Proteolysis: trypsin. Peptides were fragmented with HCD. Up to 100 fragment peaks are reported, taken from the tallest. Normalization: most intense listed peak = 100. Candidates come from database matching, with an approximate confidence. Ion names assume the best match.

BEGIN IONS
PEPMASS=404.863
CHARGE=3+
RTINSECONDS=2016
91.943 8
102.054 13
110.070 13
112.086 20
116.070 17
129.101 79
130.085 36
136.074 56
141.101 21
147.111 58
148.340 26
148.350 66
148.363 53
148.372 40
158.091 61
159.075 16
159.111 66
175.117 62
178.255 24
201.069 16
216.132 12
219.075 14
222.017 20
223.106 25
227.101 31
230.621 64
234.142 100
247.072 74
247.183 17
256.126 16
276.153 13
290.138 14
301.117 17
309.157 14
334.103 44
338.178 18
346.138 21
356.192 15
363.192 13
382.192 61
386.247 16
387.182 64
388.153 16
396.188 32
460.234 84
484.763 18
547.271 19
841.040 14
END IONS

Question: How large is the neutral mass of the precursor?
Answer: 1211.567 Da, from (m/z − 1.00728) × 3.

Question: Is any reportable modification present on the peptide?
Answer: Negative.

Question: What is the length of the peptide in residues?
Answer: Length: 11 residues.

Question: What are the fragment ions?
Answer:
  147.111 y1
  234.142 y2
  460.234 y4
  230.621 y4^2+
  547.271 y5
  290.138 b5^2+
  129.101 y1-18
  130.085 y1-17
  216.132 y2-18
  102.054 immonium E
  136.074 immonium Y

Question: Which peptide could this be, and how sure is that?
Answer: YKGTESSPESK
Conf.: near certain
Also possible: none found

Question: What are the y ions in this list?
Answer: y1, y2, y4 and y5.

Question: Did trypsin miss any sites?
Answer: Uncut after K2; total 1.